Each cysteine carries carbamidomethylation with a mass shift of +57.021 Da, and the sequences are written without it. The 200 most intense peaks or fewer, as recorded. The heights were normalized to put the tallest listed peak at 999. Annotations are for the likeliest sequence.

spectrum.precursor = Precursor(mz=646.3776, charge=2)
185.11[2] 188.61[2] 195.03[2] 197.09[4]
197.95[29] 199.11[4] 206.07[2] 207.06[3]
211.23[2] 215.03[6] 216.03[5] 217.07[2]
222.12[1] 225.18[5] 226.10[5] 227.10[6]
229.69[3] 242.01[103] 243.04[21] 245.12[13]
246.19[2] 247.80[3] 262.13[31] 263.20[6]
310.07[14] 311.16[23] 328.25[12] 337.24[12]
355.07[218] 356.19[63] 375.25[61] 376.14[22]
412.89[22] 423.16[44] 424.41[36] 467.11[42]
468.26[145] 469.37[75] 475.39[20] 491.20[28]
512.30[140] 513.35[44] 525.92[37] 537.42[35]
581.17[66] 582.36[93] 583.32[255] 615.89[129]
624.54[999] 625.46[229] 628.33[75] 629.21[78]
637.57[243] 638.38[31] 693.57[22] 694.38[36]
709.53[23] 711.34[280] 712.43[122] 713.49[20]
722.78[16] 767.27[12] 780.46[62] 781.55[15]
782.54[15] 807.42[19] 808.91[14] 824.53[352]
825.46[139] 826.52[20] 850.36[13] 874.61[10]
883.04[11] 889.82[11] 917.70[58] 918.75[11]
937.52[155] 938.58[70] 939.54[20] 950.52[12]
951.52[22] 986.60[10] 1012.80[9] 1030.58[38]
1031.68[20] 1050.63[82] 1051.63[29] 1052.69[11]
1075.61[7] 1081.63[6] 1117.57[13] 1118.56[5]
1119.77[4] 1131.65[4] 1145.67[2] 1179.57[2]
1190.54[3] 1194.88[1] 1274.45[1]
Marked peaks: y2 = 262.13, y3 = 375.25, y4 = 512.30, y5 = 583.32, y6 = 711.34, y7 = 824.53, y7++ = 412.89, y8 = 937.52, y9 = 1050.63, y9++ = 525.92, b2 = 242.01, b3 = 355.07, b4 = 468.26, b6 = 709.53, b7 = 780.46, b9 = 1030.58, y6-NH3 = 694.38, parent-H2O++ = 637.57, y3 iso1 = 376.14, y4 iso1 = 513.35, y6 iso1 = 712.43, b7 iso1 = 781.55, y7 iso1 = 825.46, y8 iso1 = 938.58, b9 iso1 = 1031.68, y9 iso1 = 1051.63
Likeliest peptide: (+26.02)-TNLLLQAHLSR - 0.90
Mods: an acetaldehyde adduct on the N-terminus
Monoisotopic mass: 1290.7408 Da
Error: -0.1 ppm
Share of listed intensity explained: 51%
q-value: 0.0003
Protein match: U5 small nuclear ribonucleoprotein 200 kDa helicase (SNRNP200, O75643)
Residues: 1891-1901
Species: Homo sapiens
Neutral mass: 1290.741 Da

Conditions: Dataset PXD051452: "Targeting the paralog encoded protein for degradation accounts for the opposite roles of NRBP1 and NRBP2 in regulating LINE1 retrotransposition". This one is from Homo sapiens. The sample: strain: MCF-7; material: cells; extract: immunoprecipitate, in-gel trypsin digest. For digestion, trypsin was used. The fragment scans are low resolution (about ±0.5 m/z).